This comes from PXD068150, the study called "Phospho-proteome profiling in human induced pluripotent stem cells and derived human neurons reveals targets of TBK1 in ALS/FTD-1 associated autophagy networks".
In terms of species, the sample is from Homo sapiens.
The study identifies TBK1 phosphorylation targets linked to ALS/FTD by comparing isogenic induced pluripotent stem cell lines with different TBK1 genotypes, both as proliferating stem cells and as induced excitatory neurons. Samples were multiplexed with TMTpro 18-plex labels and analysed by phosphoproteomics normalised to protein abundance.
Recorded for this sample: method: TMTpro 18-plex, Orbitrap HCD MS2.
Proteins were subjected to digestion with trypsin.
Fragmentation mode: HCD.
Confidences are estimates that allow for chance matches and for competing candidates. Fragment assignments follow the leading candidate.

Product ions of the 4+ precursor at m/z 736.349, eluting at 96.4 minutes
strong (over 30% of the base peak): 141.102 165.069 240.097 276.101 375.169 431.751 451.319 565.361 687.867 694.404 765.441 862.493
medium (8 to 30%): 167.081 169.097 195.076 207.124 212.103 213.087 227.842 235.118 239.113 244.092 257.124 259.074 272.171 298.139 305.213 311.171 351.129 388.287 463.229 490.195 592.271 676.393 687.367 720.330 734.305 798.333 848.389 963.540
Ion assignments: y1 at 451.319, y2 at 565.361, y3 at 694.404, y4 at 765.441, y5 at 862.493, y5^2 at 431.751, y6 at 963.540, b2 at 276.101, b3 at 375.169, b4 at 490.195, b12^2 at 734.305, b13^2 at 798.333, y3-H2O at 676.393, b2-CH4SO at 212.103, b2-NH3 at 259.074, b3-CH4SO at 311.171, internal PA-CO at 141.102, internal PA at 169.097, internal PH-CO at 207.124, internal PH at 235.118, internal DQ at 244.092, internal QQ at 257.124, internal PAE at 298.139, internal EPHV at 463.229, internal PHVEE at 592.271, internal PHVEEQ at 720.330, tag ion at 305.213
What it could be:
* M[+15.9949]QVDQEEPHVEEQQQQTPAENK[+304.2071] [99%]
Elemental formula: C115[13C]7H193N33[15N]2O47S | Theoretical neutral mass: 2941.3684 Da | Bonds covered: 11 of 21 | Source protein: Heat shock 70 kDa protein 4 (HSPA4, P34932) | Protein positions: 522-543 | Organism: Homo sapiens | Stretches of unproven order: M1-Q2, Q5-E12